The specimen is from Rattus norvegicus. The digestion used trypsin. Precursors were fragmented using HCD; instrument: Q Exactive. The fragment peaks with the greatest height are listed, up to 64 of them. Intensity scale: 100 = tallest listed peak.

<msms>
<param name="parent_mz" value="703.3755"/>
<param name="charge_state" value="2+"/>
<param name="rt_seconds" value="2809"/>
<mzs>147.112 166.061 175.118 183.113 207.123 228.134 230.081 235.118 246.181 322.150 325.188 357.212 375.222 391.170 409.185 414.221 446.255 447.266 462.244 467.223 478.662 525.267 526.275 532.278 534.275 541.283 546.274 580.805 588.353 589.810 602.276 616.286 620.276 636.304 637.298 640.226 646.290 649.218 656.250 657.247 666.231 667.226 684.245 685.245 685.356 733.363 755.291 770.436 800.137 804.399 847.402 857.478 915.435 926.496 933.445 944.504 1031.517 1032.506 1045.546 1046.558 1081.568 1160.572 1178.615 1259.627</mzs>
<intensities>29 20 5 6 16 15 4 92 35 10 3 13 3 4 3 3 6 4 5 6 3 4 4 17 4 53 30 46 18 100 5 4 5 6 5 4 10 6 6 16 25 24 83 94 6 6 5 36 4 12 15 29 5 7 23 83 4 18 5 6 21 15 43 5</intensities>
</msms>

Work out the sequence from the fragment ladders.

Precursor m/z 703.3755, charge 2+, neutral mass 1404.736 Da.

y ions: C-terminus first, starting mass water plus a proton (19.018):
y1 147.112: +128.094 = K
y2 246.181: +99.069 = V
y3 375.222: +129.041 = E
y4 446.255: +71.033 = A
y? 770.436: +324.181 = a gap, left open
y? 857.478: +87.042 = S
y? 944.504: +87.026 = S
y? 1081.568: +137.064 = H
y? 1178.615: +97.047 = P
Intact peptide (MH+) less the final y ion: 227.13 = possibly A + R, or L/I + N, or Q + V (order not shown)

b ions, from the N-terminus, starting at a proton (1.007):
b? 228.134: +227.127 = possibly A + R, or L/I + N, or Q + V (order not shown)
b? 325.188: +97.054 = P
b? 462.244: +137.056 = H
b? 636.304: +174.060 = possibly A + C, or S + S (order not shown)
b? 733.363: +97.059 = P
b? 847.402: +114.039 = N
b? 1031.517: +184.115 = possibly A + L/I (order not shown)
b? 1160.572: +129.055 = E
b? 1259.627: +99.055 = V
Gap from the last b ion to MH+ - H2O: 128.11 = K

Across the two ladders, b 847.402 to the complement of y 446.255: 113.09 = L/I

Partial sequence: {227.127}PHSSPNLAEVK. Leu and Ile weigh the same, so both are written L.

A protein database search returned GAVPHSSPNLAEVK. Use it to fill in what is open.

227.127: GAV, 227.127 by calculation
Its calculated mass is 1404.736 Da, and the precursor gives 1404.736.

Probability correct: 99%
Labelled peaks:
- y1+, 147.11
- y2+, 246.18
- y3+, 375.22
- y4+, 446.26
- y7+, 770.44
- y8+, 857.48
- y9+, 944.50
- y10+, 1081.57
- y10++, 541.28
- y11+, 1178.62
- y11++, 589.81
- b3+, 228.13
- b4+, 325.19
- b5+, 462.24
- b7+, 636.30
- b8+, 733.36
- b9+, 847.40
- b11+, 1031.52
- b12+, 1160.57
- b13+, 1259.63
- y3-H2O+, 357.21
- y9-H2O+, 926.50
- y10-H2O++, 532.28
- y11-H2O++, 580.81
- int(PH-CO), 207.12
- int(PH), 235.12
- int(PHS), 322.15
- int(PHSS), 409.19
- int(PNLAE), 525.27
- int(PHSSPN), 620.28